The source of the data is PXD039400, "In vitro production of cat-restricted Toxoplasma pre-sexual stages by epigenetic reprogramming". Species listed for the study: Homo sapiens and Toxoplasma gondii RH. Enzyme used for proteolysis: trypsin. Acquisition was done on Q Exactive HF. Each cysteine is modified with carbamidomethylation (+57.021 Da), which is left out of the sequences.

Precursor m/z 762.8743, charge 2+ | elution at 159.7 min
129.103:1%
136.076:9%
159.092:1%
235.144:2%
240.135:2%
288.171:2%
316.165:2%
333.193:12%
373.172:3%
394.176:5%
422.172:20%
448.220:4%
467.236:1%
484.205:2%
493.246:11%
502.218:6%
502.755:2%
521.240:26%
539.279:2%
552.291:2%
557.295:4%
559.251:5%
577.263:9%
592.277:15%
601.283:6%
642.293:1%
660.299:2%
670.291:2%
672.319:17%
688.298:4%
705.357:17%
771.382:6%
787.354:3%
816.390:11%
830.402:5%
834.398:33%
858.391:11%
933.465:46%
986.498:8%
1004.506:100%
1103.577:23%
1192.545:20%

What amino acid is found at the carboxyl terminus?
Lysine [K].

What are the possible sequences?
[Gln->pyro-Glu]-QFYVAVEKEDWK (very strong, 99%)

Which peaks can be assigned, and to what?
333.193 = y_2 | 448.220 = y_3 | 577.263 = y_4 | 705.357 = y_5 | 834.398 = y_6 | 933.465 = y_7 | 467.236 = y_7++ | 1004.506 = y_8 | 502.755 = y_8++ | 1103.577 = y_9 | 552.291 = y_9++ | 422.172 = b_3 | 521.240 = b_4 | 592.277 = b_5 | 1192.545 = b_10 | 129.103 = y_1-H2O | 316.165 = y_2-NH3 | 559.251 = y_4-H2O | 816.390 = y_6-H2O | 986.498 = y_8-H2O | 394.176 = a_3 | 493.246 = a_4 | 373.172 = int KED | 502.218 = int EKED | 136.076 = imm(Y) | 159.092 = imm(W)

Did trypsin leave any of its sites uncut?
1, after K8.

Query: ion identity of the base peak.
Assignment for m/z 1004.506: y_8, i.e. the last 8 residues (AVEKEDWK), charge 1+.

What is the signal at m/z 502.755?
m/z 502.755 = y_8++; the last 8 residues (AVEKEDWK), charge 2+.